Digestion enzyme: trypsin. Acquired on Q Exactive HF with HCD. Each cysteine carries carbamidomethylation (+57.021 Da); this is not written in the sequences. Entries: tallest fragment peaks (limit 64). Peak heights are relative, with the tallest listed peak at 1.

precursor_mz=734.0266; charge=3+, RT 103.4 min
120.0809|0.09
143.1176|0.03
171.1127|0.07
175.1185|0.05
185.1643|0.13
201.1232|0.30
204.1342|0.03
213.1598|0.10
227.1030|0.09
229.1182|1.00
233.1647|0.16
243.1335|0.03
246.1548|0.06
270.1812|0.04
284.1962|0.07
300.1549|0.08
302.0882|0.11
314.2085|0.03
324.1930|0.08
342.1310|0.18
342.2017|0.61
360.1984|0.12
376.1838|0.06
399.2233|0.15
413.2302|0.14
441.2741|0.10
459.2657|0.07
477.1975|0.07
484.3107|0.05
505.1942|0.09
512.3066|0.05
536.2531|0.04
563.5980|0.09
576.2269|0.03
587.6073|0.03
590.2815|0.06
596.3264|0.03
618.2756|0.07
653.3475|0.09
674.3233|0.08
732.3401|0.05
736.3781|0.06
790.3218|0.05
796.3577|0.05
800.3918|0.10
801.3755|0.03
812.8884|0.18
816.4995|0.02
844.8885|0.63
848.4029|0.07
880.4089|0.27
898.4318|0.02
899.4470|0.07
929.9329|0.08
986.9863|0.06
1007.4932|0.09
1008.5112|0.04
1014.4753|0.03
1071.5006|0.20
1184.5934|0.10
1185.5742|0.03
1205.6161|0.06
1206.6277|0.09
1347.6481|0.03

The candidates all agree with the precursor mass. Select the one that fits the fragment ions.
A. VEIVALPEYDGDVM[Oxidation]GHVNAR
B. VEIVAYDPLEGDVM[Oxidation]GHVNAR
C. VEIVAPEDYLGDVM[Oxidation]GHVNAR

VEIVAPEDYLGDVM[Oxidation]GHVNAR, candidate C.

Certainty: confident
Matched peaks:
229.12	b2
844.89	y15(2+)
342.20	b3
201.12	a2
880.41	y16(2+)
1071.50	y10
812.89	y15-CH4SO(2+)
342.13	internal-PED
185.16	internal-IV-CO
360.20	y3
213.16	internal-IV
1184.59	y11
800.39	y7
441.27	b4
653.35	y6
227.10	internal-PE
505.19	internal-PEDY
324.19	b3-H2O
929.93	y17(2+)
674.32	y12(2+)
459.27	y4
848.40	y16-CH4SO(2+)
171.11	internal-VA
284.20	internal-IVA
618.28	internal-PEDYL
899.45	y8
246.15	y2
796.36	y14(2+)
484.31	a5
175.12	y1
512.31	b5
536.25	y10(2+)
243.13	internal-EI
596.33	y5
1014.48	y9
314.21	a3
1347.65	y12
143.12	internal-VA-CO